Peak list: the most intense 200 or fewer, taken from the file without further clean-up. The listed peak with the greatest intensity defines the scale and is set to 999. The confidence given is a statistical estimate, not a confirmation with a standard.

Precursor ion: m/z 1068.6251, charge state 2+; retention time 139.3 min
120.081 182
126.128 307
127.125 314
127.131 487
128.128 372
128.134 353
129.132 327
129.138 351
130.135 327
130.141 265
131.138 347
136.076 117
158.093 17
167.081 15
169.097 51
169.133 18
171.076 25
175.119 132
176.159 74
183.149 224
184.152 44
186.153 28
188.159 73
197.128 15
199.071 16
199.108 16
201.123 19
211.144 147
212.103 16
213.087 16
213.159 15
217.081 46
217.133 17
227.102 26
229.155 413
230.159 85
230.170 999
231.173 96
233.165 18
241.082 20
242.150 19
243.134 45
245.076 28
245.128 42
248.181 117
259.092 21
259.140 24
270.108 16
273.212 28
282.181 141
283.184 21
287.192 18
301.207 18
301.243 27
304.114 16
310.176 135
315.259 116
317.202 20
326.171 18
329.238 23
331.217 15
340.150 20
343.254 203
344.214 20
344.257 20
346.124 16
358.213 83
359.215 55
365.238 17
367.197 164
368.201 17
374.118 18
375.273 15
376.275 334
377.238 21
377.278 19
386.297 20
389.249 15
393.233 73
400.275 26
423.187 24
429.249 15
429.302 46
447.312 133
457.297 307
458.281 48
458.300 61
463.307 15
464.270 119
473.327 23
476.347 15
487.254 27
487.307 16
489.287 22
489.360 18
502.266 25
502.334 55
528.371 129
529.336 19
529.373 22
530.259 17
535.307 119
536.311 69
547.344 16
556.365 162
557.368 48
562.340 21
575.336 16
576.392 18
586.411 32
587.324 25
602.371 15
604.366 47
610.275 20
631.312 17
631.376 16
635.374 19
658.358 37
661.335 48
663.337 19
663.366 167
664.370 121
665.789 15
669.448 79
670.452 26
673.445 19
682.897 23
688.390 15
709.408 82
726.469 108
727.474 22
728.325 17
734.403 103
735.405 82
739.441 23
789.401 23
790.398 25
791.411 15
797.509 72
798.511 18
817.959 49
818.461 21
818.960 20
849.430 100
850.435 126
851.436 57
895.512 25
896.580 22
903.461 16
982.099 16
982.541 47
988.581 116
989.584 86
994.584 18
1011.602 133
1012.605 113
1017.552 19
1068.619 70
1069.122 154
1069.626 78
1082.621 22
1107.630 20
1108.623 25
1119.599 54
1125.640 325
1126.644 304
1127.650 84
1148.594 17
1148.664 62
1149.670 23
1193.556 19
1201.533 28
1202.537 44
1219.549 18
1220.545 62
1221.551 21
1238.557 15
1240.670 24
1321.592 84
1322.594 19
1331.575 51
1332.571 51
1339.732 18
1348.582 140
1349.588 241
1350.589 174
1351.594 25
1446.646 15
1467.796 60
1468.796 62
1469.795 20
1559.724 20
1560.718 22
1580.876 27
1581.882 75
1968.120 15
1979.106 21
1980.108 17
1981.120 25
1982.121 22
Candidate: [+229.1629]-LNVLGAVDHPFIELLTR
Probability correct: 99%
PTMs: a TMT 6/10/11-plex tag on the N-terminus
Error: +2.4 ppm
Cleavages seen: 13 of 16
From protein: RH22417p (Dmel\CG11158, Q9I7S2)
Position in protein: 223-239
Organism: Drosophila melanogaster
Peak identities: 120.081 immonium F, 126.128 tag reporter, 127.125 tag reporter, 127.131 tag reporter, 128.128 tag reporter, 128.134 tag reporter, 129.132 tag reporter, 129.138 tag reporter, 130.135 tag reporter, 130.141 tag reporter, 131.138 tag reporter, 158.093 y(1)-NH3, 175.119 y(1), 230.170 tag ion, 231.173 tag ion iso1, 242.150 int(LGA), 259.140 y(2)-NH3, 315.259 a(1), 343.254 b(1), 344.257 b(1) iso1, 358.213 int(PFI), 389.249 y(3), 429.302 a(2), 457.297 b(2), 458.300 b(2) iso1, 487.254 int(PFIE), 502.334 y(4), 528.371 a(3), 529.373 a(3) iso1, 556.365 b(3), 557.368 b(3) iso1, 631.376 y(5), 669.448 b(4), 670.452 b(4) iso1, 726.469 b(5), 727.474 b(5) iso1, 734.403 y(13)²⁺, 797.509 b(6), 798.511 b(6) iso1, 817.959 b(13)²⁺, 818.461 b(13)²⁺ iso1, 818.960 b(13)²⁺ iso2, 896.580 b(7), 988.581 y(8), 989.584 y(8) iso1, 994.584 b(8)-NH3, 1011.602 b(8), 1012.605 b(8) iso1, 1068.619 parent²⁺, 1069.122 parent²⁺ iso1, 1069.626 parent²⁺ iso2, 1107.630 y(9)-H2O, 1108.623 y(9)-NH3, 1125.640 y(9), 1126.644 y(9) iso1, 1127.650 y(9) iso2, 1148.664 b(9), 1149.670 b(9) iso1, 1240.670 y(10), 1339.732 y(11), 1467.796 y(13), 1468.796 y(13) iso1, 1469.795 y(13) iso2, 1580.876 y(14)

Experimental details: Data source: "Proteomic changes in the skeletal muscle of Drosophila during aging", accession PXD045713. The sample comes from Drosophila melanogaster. Sample details: run type: fraction series; strain: w1118; material: thorax (skeletal muscle), male; mixed conditions: age 1 week and 8 weeks; fraction: 14. Digestion: trypsin. Instrument: Orbitrap Fusion, HCD.